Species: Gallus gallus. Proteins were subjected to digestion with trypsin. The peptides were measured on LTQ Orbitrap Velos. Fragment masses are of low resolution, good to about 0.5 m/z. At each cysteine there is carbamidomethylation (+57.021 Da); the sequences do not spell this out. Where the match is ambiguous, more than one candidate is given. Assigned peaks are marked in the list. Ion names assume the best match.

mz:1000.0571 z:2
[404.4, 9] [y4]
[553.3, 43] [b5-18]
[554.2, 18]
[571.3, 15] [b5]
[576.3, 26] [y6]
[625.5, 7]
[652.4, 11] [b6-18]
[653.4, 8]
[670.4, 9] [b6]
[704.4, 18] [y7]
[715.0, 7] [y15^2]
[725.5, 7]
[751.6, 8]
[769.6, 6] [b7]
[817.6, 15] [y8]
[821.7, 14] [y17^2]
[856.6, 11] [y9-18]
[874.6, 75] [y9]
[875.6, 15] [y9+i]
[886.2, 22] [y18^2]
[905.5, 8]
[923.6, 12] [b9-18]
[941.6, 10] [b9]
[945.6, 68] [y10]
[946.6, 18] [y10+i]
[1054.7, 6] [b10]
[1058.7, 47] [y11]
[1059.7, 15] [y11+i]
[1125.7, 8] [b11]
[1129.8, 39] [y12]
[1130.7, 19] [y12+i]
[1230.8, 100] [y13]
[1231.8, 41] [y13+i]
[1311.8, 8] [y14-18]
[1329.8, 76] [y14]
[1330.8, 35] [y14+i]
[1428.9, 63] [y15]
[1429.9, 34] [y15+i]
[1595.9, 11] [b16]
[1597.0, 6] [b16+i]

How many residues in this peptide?
20 residues in total.

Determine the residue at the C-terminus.
K, lysine.

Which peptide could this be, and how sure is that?
EVENVVVTALAGLKGDLSGK [99%]